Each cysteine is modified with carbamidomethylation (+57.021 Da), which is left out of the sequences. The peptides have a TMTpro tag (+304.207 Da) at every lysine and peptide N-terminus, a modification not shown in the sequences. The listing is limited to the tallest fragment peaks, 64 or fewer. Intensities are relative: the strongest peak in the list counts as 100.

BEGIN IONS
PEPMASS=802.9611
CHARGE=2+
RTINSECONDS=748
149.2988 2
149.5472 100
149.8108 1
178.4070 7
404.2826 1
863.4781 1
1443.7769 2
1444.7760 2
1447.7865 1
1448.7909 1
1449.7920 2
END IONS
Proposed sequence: VTTEQYQK, 90%
Modifications: only the fixed ones; Elemental formula: C59[13C]14H119N13[15N]4O22; Calculated monoisotopic mass: 1603.9067 Da; Matched intensity: 2%; Backbone bonds with an ion: 2 of 7; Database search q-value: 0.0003; Protein match: MICOS complex subunit MIC19 (CHCHD3, Q9NX63); Protein's organism: Homo sapiens; Residues whose order the peaks leave open: T2-Q5, Y6-K8
Marked peaks: b1 at 404.2826, b5 at 863.4781

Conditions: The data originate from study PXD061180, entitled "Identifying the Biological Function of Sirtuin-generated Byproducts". Organism of origin: Homo sapiens. Recorded for this sample: strain: HCT116; material: cell lysate; extract: soluble fraction after 48-58 °C heat gradient; multiplexed treatments: water control, O-acetyl-ADP-ribose, ADP-ribose, nicotinamide, NAD, AMP (1 mM each). The sample was digested using trypsin. Acquisition: HCD on Orbitrap Fusion Lumos.